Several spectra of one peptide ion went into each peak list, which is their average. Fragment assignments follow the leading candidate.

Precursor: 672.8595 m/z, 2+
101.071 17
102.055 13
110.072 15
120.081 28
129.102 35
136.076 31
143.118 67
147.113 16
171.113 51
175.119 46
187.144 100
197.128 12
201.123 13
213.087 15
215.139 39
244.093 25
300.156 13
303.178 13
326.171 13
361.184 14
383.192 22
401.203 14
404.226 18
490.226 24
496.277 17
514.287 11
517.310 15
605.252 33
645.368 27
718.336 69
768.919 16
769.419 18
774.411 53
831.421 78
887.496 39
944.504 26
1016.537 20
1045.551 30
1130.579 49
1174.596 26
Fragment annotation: 175.119: y1; 303.178: y3; 404.226: y4; 517.310: y5; 645.368: y6; 774.411: y7; 887.496: y8; 1016.537: y9; 1130.579: y10; 215.139: b2; 197.128: b2-H2O; 187.144: a2; 101.071: Imm-Q; 102.055: Imm-E
ID: TLNELEQLTGAR
ID confidence: 0.99
Elemental formula: C56H97N17O21; Calculated monoisotopic mass: 1343.7045 Da; Bonds covered: 9 of 11; From protein: Uncharacterized HTH-type transcriptional regulator YdcI (ydcI, P77171); Location: 45-56; Species: Escherichia coli; Stretches of unproven order: T1-L2, G10-A11
Probable second peptide in the scan: AVETLILDEADR, 2+, precursor 672.85. Ions: 171.113: b2; 300.156: b3; 361.184: y3; 401.203: b4; 490.226: y4; 514.287: b5; 605.252: y5; 718.336: y6; 831.421: y7; 944.504: y8; 1045.551: y9; 1174.596: y10

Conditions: Organism of origin: Escherichia coli. The spectra were recorded with HCD fragmentation.